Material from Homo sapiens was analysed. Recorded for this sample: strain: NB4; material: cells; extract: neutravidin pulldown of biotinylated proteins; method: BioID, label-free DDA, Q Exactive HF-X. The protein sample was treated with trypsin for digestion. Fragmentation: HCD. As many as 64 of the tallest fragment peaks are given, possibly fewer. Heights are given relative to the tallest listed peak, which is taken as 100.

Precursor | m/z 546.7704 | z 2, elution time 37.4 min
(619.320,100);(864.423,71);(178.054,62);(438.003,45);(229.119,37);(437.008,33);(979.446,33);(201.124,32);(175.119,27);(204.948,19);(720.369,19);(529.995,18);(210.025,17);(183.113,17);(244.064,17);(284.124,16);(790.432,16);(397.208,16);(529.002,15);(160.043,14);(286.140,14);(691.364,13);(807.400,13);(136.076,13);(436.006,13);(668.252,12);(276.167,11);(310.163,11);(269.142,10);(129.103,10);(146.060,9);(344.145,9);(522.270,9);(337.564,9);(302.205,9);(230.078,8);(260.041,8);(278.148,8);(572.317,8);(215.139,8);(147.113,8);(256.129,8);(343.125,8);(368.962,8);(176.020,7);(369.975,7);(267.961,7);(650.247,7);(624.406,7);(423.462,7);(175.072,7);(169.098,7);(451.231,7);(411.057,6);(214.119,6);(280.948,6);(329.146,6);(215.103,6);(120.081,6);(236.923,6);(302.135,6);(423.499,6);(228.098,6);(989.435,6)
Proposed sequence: LDGSTPAFER
Probability: 99%
PTMs: none
Elemental formula: C47H73N13O17
Precursor error: +1.4 ppm
Share of listed intensity explained: 38%
Cleavages seen: 8 of 9
Observed mass: 1091.526 Da
Assigned peaks:
(619.320,100) "y5";(864.423,71) "y8";(178.054,62) "?";(438.003,45) "?";(229.119,37) "b2";(437.008,33) "?";(979.446,33) "y9";(201.124,32) "a2";(175.119,27) "y1";(204.948,19) "?";(720.369,19) "y6";(529.995,18) "?";(210.025,17) "?";(183.113,17) "?";(244.064,17) "?";(284.124,16) "?";(790.432,16) "?";(397.208,16) "?";(529.002,15) "?";(160.043,14) "?";(286.140,14) "b3";(691.364,13) "?";(807.400,13) "y7";(136.076,13) "?";(436.006,13) "?";(668.252,12) "?";(276.167,11) "?";(310.163,11) "y5²⁺";(269.142,10) "?";(129.103,10) "?";(146.060,9) "?";(344.145,9) "?";(522.270,9) "y4";(337.564,9) "?";(302.205,9) "?";(230.078,8) "?";(260.041,8) "?";(278.148,8) "?";(572.317,8) "?";(215.139,8) "?";(147.113,8) "?";(256.129,8) "?";(343.125,8) "?";(368.962,8) "?";(176.020,7) "?";(369.975,7) "?";(267.961,7) "?";(650.247,7) "?";(624.406,7) "?";(423.462,7) "?";(175.072,7) "?";(169.098,7) "?";(451.231,7) "y3";(411.057,6) "?";(214.119,6) "?";(280.948,6) "?";(329.146,6) "?";(215.103,6) "?";(120.081,6) "Imm-F";(236.923,6) "?";(302.135,6) "?";(423.499,6) "?";(228.098,6) "?";(989.435,6) "?"